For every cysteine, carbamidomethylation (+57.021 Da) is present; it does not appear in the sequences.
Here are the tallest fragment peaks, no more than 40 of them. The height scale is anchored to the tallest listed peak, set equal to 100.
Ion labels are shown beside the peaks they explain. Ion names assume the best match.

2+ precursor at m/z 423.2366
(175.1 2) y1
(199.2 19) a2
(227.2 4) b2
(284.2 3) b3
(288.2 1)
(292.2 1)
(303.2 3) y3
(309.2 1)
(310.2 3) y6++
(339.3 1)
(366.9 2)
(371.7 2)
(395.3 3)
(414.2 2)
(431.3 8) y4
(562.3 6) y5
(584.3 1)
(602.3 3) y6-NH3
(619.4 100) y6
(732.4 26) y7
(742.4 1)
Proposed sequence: LLGMQGAR
P(correct): 0.99
PTMs: none
Chemical formula: C35H64N12O10S
Error: -0.3 ppm
Bond coverage: 6 of 7
Measured neutral mass: 844.459 Da

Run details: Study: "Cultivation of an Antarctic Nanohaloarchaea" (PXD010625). Sample conditions: run type: fraction series; organism: Candidatus Nanohaloarchaeum antarcticus with Halorubrum lacusprofundi (enrichment co-culture); material: cells (whole cell protein extract); extract: SDS-PAGE gel slice, in-gel trypsin digest; fraction: gel slice 52-95 kDa. Proteolytic enzyme: trypsin. Mass spectrometer: Orbitrap Fusion Lumos. Fragment masses are of low resolution, good to about 0.5 m/z.